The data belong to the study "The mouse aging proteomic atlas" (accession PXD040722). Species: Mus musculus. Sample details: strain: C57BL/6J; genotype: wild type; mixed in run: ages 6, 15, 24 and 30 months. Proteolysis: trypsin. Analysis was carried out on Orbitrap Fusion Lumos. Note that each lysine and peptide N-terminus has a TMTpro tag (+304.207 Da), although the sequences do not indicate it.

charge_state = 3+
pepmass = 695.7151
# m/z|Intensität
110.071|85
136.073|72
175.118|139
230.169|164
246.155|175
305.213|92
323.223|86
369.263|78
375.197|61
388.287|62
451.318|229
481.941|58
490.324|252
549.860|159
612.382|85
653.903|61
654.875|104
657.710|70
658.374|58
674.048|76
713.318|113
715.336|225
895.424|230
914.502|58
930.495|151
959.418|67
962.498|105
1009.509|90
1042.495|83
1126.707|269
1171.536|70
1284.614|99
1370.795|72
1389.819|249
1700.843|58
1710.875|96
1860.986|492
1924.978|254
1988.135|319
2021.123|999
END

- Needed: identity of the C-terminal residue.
  Arginine [R].

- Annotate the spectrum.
  175.118 y1 | 246.155 y2 | 375.197 y3 | 715.336 y6 | 959.418 y8 | 369.263 b1(2+) | 490.324 b3(2+) | 1126.707 b4 | 612.382 b5(2+) | 1370.795 b6 | 895.424 y8-CH4SO | 1042.495 y9-CH4SO | 1171.536 y10-CH4SO | 1284.614 y11-CH4SO | 305.213 tag ion

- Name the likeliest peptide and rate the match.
  KIEFPM[Oxidation]PNEEAR
How sure: 99%

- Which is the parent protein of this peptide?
  26S proteasome regulatory subunit 6A (Psmc3, O88685), residues 354 to 365.

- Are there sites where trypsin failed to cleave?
  1 missed: after K1.

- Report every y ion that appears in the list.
  y1, y2, y3, y6 and y8.

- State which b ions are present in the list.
  b1, b3, b4, b5 and b6.